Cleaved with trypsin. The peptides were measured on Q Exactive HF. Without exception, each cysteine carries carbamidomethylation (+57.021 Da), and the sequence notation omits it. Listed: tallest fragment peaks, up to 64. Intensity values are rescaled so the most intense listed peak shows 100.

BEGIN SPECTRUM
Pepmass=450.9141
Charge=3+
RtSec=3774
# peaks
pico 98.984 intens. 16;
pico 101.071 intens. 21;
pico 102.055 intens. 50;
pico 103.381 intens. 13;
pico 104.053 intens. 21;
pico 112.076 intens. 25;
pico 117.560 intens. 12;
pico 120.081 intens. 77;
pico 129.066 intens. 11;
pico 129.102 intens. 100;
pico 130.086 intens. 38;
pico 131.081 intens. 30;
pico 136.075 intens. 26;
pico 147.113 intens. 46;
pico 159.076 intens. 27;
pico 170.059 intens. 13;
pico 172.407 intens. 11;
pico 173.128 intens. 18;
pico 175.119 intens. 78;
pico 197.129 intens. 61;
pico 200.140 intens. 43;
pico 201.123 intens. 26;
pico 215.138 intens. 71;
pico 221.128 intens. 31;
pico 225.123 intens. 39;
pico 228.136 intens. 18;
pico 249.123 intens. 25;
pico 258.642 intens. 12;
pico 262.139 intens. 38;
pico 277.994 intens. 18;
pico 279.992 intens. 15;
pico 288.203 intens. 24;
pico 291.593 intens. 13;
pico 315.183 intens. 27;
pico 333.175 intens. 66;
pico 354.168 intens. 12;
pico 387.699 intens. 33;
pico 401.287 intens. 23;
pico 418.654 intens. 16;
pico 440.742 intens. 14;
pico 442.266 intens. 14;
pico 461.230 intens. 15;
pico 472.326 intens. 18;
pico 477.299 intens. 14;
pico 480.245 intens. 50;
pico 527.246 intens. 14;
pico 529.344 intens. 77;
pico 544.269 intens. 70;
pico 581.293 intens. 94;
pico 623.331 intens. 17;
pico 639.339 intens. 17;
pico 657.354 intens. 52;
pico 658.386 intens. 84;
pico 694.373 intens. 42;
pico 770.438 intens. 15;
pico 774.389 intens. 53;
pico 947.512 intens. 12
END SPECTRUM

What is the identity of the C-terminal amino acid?
That is lysine (K).

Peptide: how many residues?
Residues: 12.

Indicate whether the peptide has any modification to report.
None to report.

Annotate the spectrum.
{"129.102": "y1-18", "581.293": "y5", "120.081": "imm(F)", "544.269": "b5", "333.175": "y3", "657.354": "b6", "480.245": "y4", "102.055": "imm(E)", "147.113": "y1", "694.373": "y6", "130.086": "y1-17", "262.139": "y2", "131.081": "a2", "159.076": "b2", "101.071": "imm(Q)", "639.339": "b6-18", "770.438": "b7", "527.246": "b5-17"}

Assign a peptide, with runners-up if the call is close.
* SAKQELLTFADK	0.99

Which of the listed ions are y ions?
y1, y2, y3, y4, y5 and y6.

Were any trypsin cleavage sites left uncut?
Number missed: 1, directly after K3.

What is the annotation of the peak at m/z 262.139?
The peak at m/z 262.139 is the ion y2, which here means the last 2 residues (DK), charge 1+.

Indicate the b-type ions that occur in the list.
b2, b5, b6 and b7.